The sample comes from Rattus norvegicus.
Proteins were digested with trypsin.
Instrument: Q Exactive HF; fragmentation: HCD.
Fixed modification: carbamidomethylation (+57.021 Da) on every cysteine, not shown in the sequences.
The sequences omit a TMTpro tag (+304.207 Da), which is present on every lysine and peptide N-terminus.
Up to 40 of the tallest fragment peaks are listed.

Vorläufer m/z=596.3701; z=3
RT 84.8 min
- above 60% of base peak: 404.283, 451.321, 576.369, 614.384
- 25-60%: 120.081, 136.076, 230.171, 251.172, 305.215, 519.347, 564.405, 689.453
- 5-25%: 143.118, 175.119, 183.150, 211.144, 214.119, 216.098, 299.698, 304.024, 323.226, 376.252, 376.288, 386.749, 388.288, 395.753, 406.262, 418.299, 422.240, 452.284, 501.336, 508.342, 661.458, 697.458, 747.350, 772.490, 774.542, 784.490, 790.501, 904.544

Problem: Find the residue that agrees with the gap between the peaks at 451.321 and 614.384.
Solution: The spacing comes out at 163.063. That corresponds to tyrosine (Y), residue mass 163.063.

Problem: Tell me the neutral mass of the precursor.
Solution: Subtract 1.00728 from the m/z and multiply the result by 3: 1786.088 Da.

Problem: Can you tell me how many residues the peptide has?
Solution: Peptide length = 11 residues.

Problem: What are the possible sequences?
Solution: TLGLTNVGIYK, probability 99%

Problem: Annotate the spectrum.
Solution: imm(Y) 136.076, internal-NV 214.119, internal-TN 216.098, intact tag 305.215, b1 406.262, y1 451.321, b2-H2O 501.336, b2 519.347, b3 576.369, y2 614.384, a4 661.458, b4 689.453, b5-H2O 772.490, y4 784.490, b5 790.501, b6 904.544

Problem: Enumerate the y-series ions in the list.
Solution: y1, y2 and y4.

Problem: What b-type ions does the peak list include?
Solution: b1, b2, b3, b4, b5 and b6.

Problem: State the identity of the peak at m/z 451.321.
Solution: m/z 451.321 represents y1, namely the last residue (K), charge 1+.